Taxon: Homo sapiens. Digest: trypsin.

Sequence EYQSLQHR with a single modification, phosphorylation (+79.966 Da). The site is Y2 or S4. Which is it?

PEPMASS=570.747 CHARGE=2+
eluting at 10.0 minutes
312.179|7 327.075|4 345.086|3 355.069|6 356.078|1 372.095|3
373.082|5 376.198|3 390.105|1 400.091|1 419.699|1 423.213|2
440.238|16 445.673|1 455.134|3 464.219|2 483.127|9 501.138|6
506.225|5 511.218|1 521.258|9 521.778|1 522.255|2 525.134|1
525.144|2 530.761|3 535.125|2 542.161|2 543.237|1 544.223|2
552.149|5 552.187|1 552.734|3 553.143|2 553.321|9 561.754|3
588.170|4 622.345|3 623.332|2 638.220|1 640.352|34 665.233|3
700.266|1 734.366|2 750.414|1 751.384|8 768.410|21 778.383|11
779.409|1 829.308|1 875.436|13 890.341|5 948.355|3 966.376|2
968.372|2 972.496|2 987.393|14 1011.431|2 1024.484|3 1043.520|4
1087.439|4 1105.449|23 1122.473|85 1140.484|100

The site that agrees with b3 at 501.138, y5 at 640.352 and y6 at 768.410 is Y2 and not S4. The peptide is EY[Phospho]QSLQHR; the site is Y2.

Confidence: 0.99
Marked peaks: 312.179: y2; 345.086: a2; 355.069: b2-H2O; 373.082: b2; 376.198: y6-NH3(2+); 423.213: y3-NH3; 440.238: y3; 483.127: b3-H2O; 501.138: b3; 506.225: y7(2+); 553.321: y4; 588.170: b4; 622.345: y5-H2O; 623.332: y5-NH3; 640.352: y5; 751.384: y6-NH3; 768.410: y6; 829.308: b6; 948.355: b7-H2O; 966.376: b7; 1011.431: y7; 1140.484: parent